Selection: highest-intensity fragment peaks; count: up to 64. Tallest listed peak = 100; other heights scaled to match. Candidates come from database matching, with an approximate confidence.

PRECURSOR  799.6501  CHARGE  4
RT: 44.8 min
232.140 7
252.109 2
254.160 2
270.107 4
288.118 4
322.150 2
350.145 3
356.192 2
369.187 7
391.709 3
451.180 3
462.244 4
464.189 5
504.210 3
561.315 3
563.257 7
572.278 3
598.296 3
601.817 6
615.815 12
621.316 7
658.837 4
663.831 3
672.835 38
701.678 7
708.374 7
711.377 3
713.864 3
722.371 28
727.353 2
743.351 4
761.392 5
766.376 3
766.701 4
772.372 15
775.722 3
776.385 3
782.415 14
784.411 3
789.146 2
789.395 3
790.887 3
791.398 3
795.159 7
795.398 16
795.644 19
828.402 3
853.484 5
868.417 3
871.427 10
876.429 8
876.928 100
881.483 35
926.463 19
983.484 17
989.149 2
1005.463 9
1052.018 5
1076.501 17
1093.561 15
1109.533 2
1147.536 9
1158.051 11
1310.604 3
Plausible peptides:
1) RPDQTIAVPDHNVPTTPDRVN[Deamidated]GIENPEGR (confidence 0.95)
Formula: C134H215N43O48 | Calculated monoisotopic mass: 3194.5705 Da | From protein: 3-isopropylmalate dehydratase large subunit (leuC, A1B513) | Position in protein: 61-89 | Taxon: Paracoccus denitrificans | Measured neutral mass: 3194.571 Da | Order not fixed by the main ion series: R1-P2, Q4-T5, P17-D18, R19-N21, G22-E24, N25-E27, G28-R29
Peaks accounted for:
232.140: y2
252.109: internal-HN
254.160: b2
350.145: internal-PDH
356.192: b6^2
369.187: b3
391.709: b7^2
464.189: internal-PDHN
563.257: internal-PDHNV
572.278: y5
598.296: b5
615.815: b11^2
621.316: y11^2
663.831: b12-H2O^2
672.835: b12^2
701.678: y19^3
711.377: b6
722.371: b13^2
727.353: y13^2
772.372: y21^3
775.722: b21^3
782.415: b7
795.398: prec-NH3^4
795.644: prec-NH3^4 isotope
828.402: y15^2
853.484: a8
868.417: y16-NH3^2
871.427: y8
876.928: y16^2
881.483: b8
926.463: y17^2
983.484: y18^2
1052.018: y19^2
1093.561: b10
1109.533: y20^2
1158.051: y21^2

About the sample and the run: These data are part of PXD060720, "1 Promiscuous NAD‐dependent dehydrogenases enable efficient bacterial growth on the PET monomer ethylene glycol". Material from Paracoccus denitrificans SD1 was analysed. Recorded for this sample: material: cells. The enzyme used for digestion was trypsin. Instrument: Orbitrap Exploris 480, HCD.